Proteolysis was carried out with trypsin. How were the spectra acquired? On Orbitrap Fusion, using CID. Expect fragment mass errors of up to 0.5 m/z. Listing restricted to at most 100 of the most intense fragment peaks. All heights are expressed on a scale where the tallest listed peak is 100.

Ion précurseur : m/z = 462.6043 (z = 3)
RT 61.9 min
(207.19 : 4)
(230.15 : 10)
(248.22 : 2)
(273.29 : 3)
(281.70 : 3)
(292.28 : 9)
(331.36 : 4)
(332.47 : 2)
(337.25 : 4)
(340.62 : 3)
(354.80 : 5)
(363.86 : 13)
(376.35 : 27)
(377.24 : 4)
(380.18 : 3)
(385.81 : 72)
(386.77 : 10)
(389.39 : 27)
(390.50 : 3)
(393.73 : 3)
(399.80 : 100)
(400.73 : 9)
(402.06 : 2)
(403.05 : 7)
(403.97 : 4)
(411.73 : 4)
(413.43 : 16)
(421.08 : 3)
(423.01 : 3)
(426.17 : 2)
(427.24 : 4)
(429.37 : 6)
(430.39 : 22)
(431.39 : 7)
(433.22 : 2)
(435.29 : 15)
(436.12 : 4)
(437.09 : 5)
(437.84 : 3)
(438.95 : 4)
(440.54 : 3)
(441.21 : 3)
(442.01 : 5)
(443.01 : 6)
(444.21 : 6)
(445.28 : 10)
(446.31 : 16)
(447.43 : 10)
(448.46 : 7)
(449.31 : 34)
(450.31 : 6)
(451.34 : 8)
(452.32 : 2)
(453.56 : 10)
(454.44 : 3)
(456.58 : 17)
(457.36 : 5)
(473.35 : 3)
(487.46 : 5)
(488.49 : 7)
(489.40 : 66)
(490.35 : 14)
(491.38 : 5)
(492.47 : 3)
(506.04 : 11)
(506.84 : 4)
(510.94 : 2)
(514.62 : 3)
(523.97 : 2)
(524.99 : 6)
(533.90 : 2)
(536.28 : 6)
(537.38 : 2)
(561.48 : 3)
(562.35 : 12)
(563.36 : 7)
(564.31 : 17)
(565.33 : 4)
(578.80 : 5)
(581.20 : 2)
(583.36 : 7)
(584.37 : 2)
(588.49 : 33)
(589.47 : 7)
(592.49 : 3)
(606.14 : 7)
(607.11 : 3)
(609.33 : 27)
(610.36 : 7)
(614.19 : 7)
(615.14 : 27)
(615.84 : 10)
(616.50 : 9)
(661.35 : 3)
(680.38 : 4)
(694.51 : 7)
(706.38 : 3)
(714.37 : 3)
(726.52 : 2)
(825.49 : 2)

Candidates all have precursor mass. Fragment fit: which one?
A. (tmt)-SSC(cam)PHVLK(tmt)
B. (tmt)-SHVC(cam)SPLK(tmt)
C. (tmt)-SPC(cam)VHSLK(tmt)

Answer: A
In terms of matched b and y ions, the counts are 11 for A, 7 for B and 4 for C.

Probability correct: 95%
Identified fragments: 399.80 [b5 2+], 489.40 [y2], 449.31 [b6 2+], 588.49 [y3], 376.35 [y1], 564.31 [b3], 490.35 [y2 13C], 506.04 [b7 2+], 589.47 [y3 13C], 565.33 [b3 13C], 377.24 [y1 13C], 661.35 [b4]